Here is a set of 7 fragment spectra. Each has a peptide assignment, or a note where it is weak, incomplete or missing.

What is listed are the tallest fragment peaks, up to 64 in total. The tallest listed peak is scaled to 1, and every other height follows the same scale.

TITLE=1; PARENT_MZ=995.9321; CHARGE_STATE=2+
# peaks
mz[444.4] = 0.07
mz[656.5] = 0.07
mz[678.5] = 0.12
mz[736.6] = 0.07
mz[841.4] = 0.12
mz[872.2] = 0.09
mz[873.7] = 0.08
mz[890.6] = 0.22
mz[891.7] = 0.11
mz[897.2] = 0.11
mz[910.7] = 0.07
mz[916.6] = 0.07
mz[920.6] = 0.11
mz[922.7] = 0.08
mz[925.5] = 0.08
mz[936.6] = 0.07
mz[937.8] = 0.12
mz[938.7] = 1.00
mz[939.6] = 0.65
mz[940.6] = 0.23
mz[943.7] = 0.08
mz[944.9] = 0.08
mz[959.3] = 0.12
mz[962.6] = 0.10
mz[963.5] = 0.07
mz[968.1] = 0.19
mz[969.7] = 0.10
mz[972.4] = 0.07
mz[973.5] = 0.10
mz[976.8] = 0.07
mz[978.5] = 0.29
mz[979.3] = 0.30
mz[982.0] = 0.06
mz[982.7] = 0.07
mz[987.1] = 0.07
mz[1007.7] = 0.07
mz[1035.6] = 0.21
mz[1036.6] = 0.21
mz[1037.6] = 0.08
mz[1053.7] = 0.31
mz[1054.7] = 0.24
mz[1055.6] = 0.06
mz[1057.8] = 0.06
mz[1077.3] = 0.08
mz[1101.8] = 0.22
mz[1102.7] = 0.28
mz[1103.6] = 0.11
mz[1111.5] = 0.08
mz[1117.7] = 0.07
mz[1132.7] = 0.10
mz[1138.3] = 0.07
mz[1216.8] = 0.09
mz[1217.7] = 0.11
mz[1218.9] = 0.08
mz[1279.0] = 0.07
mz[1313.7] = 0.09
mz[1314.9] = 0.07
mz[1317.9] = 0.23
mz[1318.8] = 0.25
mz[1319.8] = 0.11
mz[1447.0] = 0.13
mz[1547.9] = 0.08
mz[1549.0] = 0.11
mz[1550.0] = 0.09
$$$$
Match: SGGLETETDYPYTGNSN(+0.98)GK (fair, 65%); SGGLETETDYPYTGN(+0.98)SNGK (speculative, 15%); none of these (speculative, 20%)
Annotated peaks under the best match: 678.5 -> y7 | 841.4 -> y8 | 938.7 -> y9 | 1101.8 -> y10 | 1216.8 -> y11 | 1317.9 -> y12 | 1447.0 -> y13 | 1547.9 -> y14 | 444.4 -> b5 | 890.6 -> b9 | 1053.7 -> b10 | 1313.7 -> b12 | 920.6 -> y9-18 | 656.5 -> b7-18 | 1035.6 -> b10-18 | 1132.7 -> b11-18 | 987.1 -> prec-18(2+) | 891.7 -> b9 isotope | 939.6 -> y9 isotope | 1054.7 -> b10 isotope | 1314.9 -> b12 isotope

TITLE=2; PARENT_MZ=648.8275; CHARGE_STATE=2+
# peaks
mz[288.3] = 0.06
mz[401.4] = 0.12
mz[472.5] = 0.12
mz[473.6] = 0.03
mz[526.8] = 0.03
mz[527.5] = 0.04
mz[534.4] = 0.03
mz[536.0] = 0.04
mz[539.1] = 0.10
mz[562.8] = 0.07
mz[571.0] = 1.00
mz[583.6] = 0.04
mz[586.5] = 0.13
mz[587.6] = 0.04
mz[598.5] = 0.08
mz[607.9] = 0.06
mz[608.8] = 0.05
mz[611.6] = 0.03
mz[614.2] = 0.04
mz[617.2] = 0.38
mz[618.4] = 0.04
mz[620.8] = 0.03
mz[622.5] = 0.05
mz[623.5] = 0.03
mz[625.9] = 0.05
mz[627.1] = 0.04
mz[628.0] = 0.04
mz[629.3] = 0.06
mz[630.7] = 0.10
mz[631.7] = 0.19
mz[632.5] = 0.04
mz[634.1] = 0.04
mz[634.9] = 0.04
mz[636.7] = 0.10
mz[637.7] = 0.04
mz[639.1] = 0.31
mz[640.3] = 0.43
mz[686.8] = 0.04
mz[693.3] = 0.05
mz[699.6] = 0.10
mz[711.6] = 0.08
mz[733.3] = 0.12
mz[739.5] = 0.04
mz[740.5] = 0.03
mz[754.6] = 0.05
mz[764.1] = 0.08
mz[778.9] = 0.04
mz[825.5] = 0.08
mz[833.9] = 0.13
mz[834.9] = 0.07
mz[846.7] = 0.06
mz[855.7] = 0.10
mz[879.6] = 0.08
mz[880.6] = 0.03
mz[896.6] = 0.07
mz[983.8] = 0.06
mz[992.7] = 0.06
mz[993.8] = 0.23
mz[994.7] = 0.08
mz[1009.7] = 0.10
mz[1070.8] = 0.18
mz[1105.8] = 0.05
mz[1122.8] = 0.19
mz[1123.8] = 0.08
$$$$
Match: GVMM(+31.99)M(+15.99)LNALIR (tentative, 40%); GVM(+15.99)M(+31.99)MLNALIR (speculative, 35%); GVM(+31.99)MM(+15.99)LNALIR (speculative, 15%)
Annotated peaks under the best match: 401.4 -> y3 | 472.5 -> y4 | 586.5 -> y5 | 699.6 -> y6 | 846.7 -> y7 | 571.0 -> y9(2+) | 598.5 -> b5 | 711.6 -> b6 | 825.5 -> b7 | 896.6 -> b8 | 1122.8 -> b10 | 879.6 -> b8-17 | 1105.8 -> b10-17 | 1009.7 -> y8 or b9 | 640.3 -> prec-18(2+) | 473.6 -> y4 isotope | 587.6 -> y5 isotope | 880.6 -> b8-17 isotope | 1123.8 -> b10 isotope

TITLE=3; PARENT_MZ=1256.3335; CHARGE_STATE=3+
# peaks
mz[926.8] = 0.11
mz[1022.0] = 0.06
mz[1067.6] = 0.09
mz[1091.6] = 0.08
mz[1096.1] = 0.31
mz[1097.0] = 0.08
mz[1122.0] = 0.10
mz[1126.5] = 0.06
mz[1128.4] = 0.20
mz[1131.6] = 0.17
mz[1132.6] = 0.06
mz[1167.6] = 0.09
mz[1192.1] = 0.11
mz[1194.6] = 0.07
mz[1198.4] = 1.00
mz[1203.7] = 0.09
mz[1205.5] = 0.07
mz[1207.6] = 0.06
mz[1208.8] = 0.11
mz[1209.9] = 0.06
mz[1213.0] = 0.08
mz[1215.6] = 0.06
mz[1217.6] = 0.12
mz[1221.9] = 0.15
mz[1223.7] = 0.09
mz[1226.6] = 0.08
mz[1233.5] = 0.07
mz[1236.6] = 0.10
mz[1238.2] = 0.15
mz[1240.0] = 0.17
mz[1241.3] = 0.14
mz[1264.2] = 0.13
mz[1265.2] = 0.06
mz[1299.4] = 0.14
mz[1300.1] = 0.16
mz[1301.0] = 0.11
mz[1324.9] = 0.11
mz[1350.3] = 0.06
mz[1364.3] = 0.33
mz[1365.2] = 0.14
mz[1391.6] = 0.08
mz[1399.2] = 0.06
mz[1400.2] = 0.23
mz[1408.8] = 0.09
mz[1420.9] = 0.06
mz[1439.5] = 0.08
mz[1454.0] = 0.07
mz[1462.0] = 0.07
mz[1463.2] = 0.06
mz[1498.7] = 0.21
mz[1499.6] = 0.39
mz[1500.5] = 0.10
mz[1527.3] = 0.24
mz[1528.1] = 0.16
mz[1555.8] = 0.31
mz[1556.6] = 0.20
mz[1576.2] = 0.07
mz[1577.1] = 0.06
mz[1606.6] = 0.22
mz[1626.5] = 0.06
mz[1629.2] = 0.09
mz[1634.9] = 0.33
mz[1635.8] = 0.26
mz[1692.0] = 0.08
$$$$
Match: no confident match

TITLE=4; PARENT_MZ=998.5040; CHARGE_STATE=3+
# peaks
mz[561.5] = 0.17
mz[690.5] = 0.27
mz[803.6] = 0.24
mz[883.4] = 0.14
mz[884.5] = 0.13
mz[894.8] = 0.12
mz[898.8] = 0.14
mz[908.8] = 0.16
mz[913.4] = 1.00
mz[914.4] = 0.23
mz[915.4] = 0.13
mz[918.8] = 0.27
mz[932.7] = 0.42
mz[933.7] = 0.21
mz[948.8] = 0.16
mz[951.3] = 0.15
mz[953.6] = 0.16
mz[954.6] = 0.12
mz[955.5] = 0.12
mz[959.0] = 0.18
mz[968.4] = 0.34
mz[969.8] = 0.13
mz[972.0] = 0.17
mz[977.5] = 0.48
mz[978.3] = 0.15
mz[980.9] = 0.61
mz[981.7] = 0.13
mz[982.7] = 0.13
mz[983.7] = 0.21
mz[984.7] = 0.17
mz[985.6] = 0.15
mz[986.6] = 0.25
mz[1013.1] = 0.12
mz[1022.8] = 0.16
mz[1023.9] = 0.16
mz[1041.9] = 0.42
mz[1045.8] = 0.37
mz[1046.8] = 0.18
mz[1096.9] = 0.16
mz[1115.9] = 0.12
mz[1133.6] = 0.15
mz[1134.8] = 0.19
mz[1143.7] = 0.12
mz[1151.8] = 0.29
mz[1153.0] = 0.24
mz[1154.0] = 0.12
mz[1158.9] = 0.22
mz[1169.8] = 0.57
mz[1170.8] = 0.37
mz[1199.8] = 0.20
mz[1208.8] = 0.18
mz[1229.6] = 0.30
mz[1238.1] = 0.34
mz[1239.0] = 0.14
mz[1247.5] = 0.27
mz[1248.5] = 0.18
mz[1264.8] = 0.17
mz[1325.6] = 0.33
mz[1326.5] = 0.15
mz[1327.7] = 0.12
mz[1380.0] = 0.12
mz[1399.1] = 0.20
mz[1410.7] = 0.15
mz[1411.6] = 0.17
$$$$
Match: SFWVGSTFEGAPLEQQALLELEDTGLR (firm, 99%)
Annotated peaks: 561.5 -> y5 | 690.5 -> y6 | 803.6 -> y7 | 932.7 -> y8 | 1045.8 -> y9 | 1158.9 -> y10 | 913.4 -> y16(2+) | 948.8 -> y17(2+) | 977.5 -> y18(2+) | 1041.9 -> y19(2+) | 1238.1 -> y23(2+) | 1169.8 -> b11 | 1380.0 -> b13 | 883.4 -> b16(2+) | 918.8 -> b17(2+) | 1325.6 -> b24(2+) | 1151.8 -> b11-18 | 933.7 -> y8 isotope | 1046.8 -> y9 isotope | 1170.8 -> b11 isotope

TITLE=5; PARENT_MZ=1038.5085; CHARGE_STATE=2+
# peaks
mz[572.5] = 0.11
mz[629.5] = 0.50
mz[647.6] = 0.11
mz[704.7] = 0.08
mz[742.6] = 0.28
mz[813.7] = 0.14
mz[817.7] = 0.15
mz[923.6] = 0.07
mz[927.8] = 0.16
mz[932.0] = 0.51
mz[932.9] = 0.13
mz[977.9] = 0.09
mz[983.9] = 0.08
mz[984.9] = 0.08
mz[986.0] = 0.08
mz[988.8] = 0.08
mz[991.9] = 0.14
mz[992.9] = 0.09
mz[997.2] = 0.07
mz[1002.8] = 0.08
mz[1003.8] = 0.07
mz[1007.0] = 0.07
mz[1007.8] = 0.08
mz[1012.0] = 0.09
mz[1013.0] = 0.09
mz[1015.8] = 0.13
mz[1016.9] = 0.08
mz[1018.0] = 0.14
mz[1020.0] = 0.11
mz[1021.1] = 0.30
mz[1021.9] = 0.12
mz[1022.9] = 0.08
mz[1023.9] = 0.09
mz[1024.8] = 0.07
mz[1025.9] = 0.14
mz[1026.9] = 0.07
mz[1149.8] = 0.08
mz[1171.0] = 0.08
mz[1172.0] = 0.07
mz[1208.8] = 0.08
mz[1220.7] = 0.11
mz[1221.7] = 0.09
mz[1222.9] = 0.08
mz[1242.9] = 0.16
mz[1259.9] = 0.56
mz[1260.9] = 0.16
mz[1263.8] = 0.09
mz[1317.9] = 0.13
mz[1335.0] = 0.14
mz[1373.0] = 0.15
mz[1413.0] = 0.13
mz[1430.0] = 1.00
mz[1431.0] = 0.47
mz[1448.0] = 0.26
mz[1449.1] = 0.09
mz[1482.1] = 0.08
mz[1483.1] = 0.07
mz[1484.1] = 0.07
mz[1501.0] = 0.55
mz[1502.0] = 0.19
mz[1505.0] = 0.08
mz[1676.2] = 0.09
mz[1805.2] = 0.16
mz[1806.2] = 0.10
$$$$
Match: YLDALAGLW(+31.99)NNALGGNEPR (good, 85%); none of these (speculative, 15%)
Annotated peaks: 572.5 -> y5 | 629.5 -> y6 | 742.6 -> y7 | 813.7 -> y8 | 927.8 -> y9 | 1259.9 -> y11 | 1373.0 -> y12 | 1430.0 -> y13 | 1501.0 -> y14 | 647.6 -> b6 | 704.7 -> b7 | 817.7 -> b8 | 1149.8 -> b10 | 1263.8 -> b11 | 1335.0 -> b12 | 1448.0 -> b13 | 1505.0 -> b14 | 1676.2 -> b16 | 1805.2 -> b17 | 1242.9 -> y11-17 | 1413.0 -> y13-17 | 1484.1 -> y14-17 | 1317.9 -> b12-17 | 1007.8 -> a9 | 1260.9 -> y11 isotope | 1431.0 -> y13 isotope | 1449.1 -> b13 isotope | 1502.0 -> y14 isotope | 1806.2 -> b17 isotope

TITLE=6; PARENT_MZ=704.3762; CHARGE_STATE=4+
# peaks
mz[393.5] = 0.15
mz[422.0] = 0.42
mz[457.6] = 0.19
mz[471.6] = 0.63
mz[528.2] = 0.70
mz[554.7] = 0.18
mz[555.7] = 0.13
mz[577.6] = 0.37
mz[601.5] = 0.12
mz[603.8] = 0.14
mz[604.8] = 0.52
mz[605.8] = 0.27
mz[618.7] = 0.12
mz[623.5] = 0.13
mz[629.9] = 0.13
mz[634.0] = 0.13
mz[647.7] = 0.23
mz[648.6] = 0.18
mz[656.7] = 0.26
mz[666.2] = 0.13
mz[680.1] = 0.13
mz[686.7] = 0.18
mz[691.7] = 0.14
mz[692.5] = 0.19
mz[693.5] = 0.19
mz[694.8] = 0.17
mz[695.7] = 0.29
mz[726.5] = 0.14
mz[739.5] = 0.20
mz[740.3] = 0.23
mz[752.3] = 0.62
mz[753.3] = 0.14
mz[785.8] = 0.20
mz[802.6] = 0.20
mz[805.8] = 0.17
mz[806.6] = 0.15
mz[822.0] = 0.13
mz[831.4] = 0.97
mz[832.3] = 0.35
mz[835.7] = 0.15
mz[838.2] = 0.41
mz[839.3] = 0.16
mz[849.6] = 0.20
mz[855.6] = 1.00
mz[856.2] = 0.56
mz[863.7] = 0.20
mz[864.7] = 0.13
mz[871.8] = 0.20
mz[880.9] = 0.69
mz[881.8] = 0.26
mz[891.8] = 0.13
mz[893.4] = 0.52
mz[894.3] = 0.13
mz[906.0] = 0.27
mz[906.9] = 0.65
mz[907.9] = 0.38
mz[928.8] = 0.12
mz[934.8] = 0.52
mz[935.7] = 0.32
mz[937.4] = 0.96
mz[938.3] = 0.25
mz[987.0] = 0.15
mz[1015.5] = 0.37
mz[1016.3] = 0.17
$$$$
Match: HILNLGHGVLVGTPEEN(+0.98)VAHFFEVGK (fair, 80%); HILNLGHGVLVGTPEENVAHFFEVGK via the M+1 peak (speculative, 10%)
Annotated peaks under the best match: 726.5 -> y6 | 752.3 -> y13(2+) | 831.4 -> y15(2+) | 880.9 -> y16(2+) | 937.4 -> y17(2+) | 987.0 -> y18(2+) | 1015.5 -> y19(2+) | 855.6 -> y24(3+) | 893.4 -> y25(3+) | 422.0 -> b8(2+) | 471.6 -> b9(2+) | 577.6 -> b11(2+) | 656.7 -> b13(2+) | 838.2 -> b23(3+)

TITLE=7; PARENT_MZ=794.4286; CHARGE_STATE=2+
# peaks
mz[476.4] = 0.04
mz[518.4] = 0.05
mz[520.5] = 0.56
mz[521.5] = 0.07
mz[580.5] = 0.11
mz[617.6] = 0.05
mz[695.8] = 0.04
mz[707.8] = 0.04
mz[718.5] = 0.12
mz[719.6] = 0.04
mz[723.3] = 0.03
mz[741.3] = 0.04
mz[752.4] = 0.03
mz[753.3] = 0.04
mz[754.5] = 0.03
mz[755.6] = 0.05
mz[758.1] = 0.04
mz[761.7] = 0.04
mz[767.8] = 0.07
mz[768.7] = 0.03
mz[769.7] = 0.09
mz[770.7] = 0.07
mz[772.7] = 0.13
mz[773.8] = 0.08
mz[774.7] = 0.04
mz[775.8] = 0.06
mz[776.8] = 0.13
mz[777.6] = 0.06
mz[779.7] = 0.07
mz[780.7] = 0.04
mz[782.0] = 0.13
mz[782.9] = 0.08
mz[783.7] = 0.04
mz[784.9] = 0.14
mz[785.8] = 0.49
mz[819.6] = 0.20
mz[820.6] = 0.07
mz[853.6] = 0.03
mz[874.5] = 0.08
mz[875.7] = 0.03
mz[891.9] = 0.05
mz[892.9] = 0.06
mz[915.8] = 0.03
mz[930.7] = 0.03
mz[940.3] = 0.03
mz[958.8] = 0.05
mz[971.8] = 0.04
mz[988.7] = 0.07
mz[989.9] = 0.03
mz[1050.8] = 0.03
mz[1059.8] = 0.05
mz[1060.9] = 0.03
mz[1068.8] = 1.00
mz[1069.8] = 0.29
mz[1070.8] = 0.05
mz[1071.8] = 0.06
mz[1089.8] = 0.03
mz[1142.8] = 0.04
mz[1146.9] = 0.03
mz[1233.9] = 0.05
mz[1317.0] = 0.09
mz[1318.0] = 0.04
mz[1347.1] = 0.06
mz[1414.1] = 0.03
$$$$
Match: QILSSANGVTVIDDR (good, 90%)
Annotated peaks: 518.4 -> y4 | 718.5 -> y6 | 874.5 -> y8 | 988.7 -> y9 | 1059.8 -> y10 | 1233.9 -> y12 | 853.6 -> b9-17 | 785.8 -> prec-18(2+) | 719.6 -> y6 isotope | 875.7 -> y8 isotope | 989.9 -> y9 isotope | 1060.9 -> y10 isotope

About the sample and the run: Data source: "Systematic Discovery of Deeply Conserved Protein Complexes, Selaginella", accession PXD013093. Organism: Selaginella moellendorffii. enzyme=trypsin. Acquisition instrument: Orbitrap Fusion Lumos. Fragments were measured at unit resolution, so match them within 0.5 m/z.